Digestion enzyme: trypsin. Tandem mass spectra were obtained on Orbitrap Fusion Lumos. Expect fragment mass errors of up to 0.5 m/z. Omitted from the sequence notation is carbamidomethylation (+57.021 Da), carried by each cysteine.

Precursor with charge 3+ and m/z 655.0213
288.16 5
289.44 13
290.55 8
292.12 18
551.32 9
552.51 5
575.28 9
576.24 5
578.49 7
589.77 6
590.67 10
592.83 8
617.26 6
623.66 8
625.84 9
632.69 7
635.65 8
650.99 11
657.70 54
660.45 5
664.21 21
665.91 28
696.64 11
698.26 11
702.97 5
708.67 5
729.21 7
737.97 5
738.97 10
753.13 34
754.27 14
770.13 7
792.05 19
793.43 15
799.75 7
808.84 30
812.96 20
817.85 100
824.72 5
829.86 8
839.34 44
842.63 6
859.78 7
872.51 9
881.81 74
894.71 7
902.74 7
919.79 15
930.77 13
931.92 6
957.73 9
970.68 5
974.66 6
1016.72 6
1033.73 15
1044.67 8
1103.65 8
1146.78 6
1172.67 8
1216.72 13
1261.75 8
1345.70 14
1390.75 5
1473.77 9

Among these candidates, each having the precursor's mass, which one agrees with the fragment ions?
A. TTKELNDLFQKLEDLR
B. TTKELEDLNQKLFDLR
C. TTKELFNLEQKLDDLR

Answer: B

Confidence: high, 99%
Peak annotations:
y8 1033.73
y7 919.79
b8 930.77
b11²⁺ 650.99
b10 1172.67
b14-H2O²⁺ 829.86
b9 1044.67
y10 1261.75
b7-H2O 799.75
y9 1146.78
y11 1390.75